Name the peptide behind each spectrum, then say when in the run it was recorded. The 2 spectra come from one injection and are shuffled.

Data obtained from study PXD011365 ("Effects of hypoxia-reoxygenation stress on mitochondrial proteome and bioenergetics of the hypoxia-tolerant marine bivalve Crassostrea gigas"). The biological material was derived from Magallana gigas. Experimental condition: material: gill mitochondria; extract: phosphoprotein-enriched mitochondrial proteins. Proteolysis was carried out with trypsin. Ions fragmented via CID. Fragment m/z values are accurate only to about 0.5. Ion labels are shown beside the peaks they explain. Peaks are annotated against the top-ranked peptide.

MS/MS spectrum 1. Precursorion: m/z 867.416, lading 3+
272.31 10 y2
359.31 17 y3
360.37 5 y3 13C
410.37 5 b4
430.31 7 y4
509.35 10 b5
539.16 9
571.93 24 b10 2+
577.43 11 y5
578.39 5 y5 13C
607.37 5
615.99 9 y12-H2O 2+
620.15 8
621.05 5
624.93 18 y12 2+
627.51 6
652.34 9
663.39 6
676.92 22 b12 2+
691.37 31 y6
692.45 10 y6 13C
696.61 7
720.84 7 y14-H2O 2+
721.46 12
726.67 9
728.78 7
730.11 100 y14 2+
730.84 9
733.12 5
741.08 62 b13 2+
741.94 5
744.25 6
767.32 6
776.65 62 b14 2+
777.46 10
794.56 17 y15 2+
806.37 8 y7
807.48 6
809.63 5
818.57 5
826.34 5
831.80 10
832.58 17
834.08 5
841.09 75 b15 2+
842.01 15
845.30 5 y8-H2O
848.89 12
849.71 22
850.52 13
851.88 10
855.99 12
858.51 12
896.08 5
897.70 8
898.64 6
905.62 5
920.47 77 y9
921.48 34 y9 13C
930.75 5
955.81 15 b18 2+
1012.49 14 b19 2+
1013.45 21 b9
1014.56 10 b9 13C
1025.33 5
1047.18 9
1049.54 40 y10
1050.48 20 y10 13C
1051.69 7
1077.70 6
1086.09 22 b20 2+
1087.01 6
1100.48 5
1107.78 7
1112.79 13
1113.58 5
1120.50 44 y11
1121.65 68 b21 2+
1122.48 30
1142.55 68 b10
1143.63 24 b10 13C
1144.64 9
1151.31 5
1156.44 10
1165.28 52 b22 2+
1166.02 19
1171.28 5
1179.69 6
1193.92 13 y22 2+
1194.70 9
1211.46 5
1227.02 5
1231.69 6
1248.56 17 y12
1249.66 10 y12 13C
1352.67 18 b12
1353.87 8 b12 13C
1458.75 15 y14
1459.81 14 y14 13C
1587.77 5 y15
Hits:
* GRPVVGC[+57.0215]C[+71.0371]IEPIQAEGGDNFASPR (prob. 0.85)
Retention time: 79.3 min

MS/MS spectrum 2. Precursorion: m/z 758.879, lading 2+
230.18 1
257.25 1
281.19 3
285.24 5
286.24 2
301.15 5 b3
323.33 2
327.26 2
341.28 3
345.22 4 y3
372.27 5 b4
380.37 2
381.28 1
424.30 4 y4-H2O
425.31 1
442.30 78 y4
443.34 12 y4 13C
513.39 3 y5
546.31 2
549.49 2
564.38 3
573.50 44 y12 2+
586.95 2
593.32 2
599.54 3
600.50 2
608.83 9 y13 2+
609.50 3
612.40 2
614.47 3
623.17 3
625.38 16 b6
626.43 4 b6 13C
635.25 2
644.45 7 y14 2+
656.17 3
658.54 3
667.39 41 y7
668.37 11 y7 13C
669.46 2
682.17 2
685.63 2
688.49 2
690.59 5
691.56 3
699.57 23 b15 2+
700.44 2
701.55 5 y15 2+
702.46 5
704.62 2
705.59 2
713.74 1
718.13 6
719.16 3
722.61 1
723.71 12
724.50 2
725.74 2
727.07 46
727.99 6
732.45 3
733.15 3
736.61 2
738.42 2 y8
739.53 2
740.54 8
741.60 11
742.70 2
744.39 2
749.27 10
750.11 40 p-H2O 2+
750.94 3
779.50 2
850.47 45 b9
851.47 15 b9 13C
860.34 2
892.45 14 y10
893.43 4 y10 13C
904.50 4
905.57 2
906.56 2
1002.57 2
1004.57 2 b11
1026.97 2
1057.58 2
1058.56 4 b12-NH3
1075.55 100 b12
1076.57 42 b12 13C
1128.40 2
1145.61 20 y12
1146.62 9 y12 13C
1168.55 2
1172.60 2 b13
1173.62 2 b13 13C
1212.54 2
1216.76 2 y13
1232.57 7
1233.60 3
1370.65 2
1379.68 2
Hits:
* DNAAPRPGAPGAPPQT (prob. 0.99)
Retention time: 37.3 min